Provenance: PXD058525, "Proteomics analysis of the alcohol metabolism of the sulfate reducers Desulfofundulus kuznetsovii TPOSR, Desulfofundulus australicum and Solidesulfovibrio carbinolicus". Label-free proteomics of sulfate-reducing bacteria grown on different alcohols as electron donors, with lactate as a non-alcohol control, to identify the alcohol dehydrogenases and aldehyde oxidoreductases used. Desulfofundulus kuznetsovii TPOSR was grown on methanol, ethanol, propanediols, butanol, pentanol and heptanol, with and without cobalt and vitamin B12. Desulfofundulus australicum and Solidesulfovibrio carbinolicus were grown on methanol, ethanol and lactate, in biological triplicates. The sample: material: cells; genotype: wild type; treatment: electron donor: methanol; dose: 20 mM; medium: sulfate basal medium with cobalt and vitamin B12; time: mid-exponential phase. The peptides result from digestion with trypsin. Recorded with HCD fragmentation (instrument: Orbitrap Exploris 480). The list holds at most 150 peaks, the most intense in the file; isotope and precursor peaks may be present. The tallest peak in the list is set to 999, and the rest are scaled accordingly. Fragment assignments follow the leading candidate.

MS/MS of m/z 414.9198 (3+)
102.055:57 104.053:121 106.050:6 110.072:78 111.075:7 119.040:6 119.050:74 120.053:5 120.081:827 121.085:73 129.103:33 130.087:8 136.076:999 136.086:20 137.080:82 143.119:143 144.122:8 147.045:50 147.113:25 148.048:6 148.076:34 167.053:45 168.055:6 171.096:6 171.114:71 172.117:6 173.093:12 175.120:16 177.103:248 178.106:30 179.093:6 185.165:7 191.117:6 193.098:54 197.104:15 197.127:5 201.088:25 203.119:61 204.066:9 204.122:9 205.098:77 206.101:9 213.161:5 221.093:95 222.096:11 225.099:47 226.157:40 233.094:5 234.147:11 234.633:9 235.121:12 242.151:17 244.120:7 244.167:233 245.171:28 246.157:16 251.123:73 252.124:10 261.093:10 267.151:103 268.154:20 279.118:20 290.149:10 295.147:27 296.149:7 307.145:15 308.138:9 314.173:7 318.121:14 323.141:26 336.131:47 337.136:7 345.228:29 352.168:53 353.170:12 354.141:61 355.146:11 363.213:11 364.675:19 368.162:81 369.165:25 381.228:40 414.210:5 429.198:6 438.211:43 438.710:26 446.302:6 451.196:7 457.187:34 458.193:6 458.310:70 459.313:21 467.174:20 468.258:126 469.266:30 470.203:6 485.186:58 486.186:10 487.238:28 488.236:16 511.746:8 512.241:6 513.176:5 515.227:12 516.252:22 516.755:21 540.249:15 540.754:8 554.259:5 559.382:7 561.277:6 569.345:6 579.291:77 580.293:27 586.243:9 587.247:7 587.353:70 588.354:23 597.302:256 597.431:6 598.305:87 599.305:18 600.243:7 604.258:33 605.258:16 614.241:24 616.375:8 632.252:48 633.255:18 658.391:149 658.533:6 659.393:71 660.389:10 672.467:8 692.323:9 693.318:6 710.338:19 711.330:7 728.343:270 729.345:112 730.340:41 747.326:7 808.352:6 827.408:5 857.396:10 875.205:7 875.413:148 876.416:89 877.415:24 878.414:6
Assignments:
y1-H2O 129.103
y1-NH3 130.087
y1 147.113
y2 234.147
y4 446.302
b6-NH3 554.259
y5 559.382
y6 672.467
Potential peptides:
1) GKDNGVLLLVSK (confidence 45%)
Precursor neutral mass: 1241.738 Da
Probable second peptide in the scan: YGFFMESHPK, charge 3, m/z 414.86; its peaks: b2 221.093, y2 244.167, b3 368.162, y3 381.228, y4 468.258, b4 515.227, y5 597.302, y6 728.343, y7 875.413